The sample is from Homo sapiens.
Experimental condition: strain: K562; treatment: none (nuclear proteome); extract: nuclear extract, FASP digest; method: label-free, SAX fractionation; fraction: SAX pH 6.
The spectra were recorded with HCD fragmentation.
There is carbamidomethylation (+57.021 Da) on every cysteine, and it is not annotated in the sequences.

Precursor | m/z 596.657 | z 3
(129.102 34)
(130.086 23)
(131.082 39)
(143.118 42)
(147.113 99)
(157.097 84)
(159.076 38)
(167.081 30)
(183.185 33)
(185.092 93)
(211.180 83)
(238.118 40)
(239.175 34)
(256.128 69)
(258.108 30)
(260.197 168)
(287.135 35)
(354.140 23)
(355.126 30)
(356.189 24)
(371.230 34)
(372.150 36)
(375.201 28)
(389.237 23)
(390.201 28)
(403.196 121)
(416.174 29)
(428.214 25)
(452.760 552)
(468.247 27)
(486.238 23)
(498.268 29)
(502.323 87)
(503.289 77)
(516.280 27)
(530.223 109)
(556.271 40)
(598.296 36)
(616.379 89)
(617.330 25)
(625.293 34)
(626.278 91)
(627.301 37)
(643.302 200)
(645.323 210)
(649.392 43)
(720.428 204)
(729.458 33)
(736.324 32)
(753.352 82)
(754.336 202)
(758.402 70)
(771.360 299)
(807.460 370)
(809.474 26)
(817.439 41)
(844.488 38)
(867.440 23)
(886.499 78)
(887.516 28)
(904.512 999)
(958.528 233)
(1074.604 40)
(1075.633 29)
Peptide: SAQENIAGIPSAFLELK
Match confidence: firm
Elemental formula: C80H130N20O26; Observed mass: 1786.949 Da
Fragment ions:
- y1-H2O, 129.102
- y1-NH3, 130.086
- a2, 131.082
- y1, 147.113
- internal PS-CO, 157.097
- b2, 159.076
- internal PS-H2O, 167.081
- internal PS, 185.092
- internal PSA-H2O, 238.118
- internal PSA, 256.128
- internal QE, 258.108
- y2, 260.197
- b3, 287.135
- internal QEN-H2O, 354.140
- internal NIAG, 356.189
- y3-H2O, 371.230
- internal QEN, 372.150
- y3, 389.237
- internal FLE, 390.201
- internal PSAF, 403.196
- b4, 416.174
- internal ENIA, 428.214
- y8²⁺, 452.760
- y4, 502.323
- internal FLEL, 503.289
- internal PSAFL, 516.280
- b5, 530.223
- b6-H2O, 625.293
- b6-NH3, 626.278
- b6, 643.302
- internal PSAFLE, 645.323
- y5, 649.392
- y6, 720.428
- b8-H2O, 753.352
- b8-NH3, 754.336
- b8, 771.360
- y7, 807.460
- y8-H2O, 886.499
- y8, 904.512